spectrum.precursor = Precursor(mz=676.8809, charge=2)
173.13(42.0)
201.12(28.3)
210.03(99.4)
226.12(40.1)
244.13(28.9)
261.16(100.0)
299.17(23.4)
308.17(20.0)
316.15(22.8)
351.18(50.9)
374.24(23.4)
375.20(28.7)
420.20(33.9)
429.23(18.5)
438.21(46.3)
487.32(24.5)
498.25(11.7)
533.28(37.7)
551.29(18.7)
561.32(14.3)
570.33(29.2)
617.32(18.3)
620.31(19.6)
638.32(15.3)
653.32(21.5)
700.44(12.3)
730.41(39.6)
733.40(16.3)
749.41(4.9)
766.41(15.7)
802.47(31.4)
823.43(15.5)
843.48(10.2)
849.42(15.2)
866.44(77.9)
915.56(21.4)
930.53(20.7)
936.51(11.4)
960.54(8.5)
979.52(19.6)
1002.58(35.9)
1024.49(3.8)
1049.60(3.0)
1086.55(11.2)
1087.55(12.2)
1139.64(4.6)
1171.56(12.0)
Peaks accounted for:
y2 +NK 261.16
y3 +I 374.24
y4 +L 487.32
y7 +SID 802.47
y8 +I 915.56
y9 +S 1002.58
y10 +H 1139.64
y10++ 570.33
b3 +(carb)-GIH 351.18
b4 +S 438.21
b5 +I 551.29
b6 +S 638.32
b8 +ID 866.44
b9 +L 979.52
y2-NH3 244.13
y10-H2O++ 561.32
b4-H2O 420.20
b5-H2O 533.28
b6-H2O 620.31
b7-H2O 733.40
int SI-CO 173.13
int SI 201.12
int SID 316.15
int ISID 429.23
Sequences that fit:
1) (carb)-GIHSISIDLINK (0.90)
Theoretical neutral mass: 1351.7460 Da
Precursor mass error: +0.9 ppm
Explained intensity: 62%
Backbone bonds with an ion: 8 of 11
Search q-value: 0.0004
Precursor neutral mass: 1351.747 Da
Order not shown by the fragments: G1-I2, I7-D8, N11-K12

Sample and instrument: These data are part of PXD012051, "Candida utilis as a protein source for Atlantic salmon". Species sampled: Salmo salar. Sample details: material: blood plasma. The protease used was trypsin. For these measurements the instrument was Q Exactive.